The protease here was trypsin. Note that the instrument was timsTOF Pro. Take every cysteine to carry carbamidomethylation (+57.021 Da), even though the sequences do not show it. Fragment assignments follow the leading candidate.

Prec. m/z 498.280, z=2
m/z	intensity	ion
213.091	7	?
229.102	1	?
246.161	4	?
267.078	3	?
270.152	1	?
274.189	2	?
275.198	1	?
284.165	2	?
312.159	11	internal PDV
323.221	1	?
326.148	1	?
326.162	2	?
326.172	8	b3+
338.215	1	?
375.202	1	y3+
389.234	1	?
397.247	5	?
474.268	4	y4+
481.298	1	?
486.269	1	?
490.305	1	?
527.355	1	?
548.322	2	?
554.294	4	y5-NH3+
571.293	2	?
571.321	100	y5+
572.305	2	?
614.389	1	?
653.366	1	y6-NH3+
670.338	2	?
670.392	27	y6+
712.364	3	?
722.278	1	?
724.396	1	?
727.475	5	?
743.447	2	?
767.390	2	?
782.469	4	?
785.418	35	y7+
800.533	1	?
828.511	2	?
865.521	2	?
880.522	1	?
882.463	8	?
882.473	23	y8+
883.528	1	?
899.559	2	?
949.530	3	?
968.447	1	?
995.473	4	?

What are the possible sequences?
LPDVPVEAR, secure, 99%

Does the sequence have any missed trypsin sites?
Zero missed sites.